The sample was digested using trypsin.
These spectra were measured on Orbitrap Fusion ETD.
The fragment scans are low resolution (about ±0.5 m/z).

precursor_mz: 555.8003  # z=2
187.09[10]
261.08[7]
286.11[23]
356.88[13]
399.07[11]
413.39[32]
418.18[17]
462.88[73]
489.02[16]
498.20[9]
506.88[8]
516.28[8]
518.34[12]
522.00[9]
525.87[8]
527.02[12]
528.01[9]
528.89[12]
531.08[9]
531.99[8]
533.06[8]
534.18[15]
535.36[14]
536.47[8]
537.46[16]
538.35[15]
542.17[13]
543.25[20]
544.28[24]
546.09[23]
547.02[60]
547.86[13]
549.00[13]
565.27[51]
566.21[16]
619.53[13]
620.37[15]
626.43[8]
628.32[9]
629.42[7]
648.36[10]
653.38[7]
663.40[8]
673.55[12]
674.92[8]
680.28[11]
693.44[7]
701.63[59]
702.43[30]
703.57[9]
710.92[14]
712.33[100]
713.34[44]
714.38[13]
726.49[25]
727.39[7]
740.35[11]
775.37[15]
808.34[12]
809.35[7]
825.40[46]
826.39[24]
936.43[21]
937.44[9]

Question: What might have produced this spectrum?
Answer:
  GEVLFFKDR 0.98

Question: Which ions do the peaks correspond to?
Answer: y3 at 418.18 | y4 at 565.27 | y5 at 712.33 | y5 2+ at 356.88 | y6 at 825.40 | y6 2+ at 413.39 | y7 2+ at 462.88 | b2 at 187.09 | b3 at 286.11 | b6 at 693.44 | b8 at 936.43 | parent-H2O 2+ at 547.02 | y4 isotope at 566.21 | y5 isotope at 713.34 | y6 isotope at 826.39 | b8 isotope at 937.44

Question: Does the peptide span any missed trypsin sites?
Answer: The number of missed sites is 1: after K7.